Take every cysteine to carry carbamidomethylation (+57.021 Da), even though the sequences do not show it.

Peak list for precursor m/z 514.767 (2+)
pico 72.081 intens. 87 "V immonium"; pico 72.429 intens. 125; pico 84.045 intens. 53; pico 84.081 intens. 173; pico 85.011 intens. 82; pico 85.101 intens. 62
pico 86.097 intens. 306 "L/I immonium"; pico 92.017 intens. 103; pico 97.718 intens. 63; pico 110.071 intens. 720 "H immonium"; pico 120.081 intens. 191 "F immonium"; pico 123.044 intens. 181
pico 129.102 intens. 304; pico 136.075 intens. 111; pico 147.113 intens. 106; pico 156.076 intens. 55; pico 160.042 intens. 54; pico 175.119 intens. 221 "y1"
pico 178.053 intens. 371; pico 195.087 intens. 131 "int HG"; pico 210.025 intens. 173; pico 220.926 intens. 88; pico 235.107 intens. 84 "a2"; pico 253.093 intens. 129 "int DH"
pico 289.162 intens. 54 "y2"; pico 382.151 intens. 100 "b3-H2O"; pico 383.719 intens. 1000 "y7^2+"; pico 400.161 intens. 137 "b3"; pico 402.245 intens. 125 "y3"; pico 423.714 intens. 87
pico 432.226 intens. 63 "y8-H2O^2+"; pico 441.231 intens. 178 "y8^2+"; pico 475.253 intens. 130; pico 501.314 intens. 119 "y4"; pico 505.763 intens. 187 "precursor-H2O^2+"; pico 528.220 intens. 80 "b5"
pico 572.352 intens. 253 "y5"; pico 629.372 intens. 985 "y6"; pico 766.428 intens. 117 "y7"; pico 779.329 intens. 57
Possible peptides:
#1 FDHGAVLNR - 0.99
PTMs: none; Monoisotopic mass: 1027.5199 Da; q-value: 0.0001; Measured neutral mass: 1027.519 Da

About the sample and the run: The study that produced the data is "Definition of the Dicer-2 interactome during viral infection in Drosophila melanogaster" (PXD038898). In terms of species, the sample is from Drosophila melanogaster. Recorded for this sample: material: whole adult flies; extract: anti-GFP immunoprecipitate. Protease: trypsin. Note that the instrument was Q Exactive.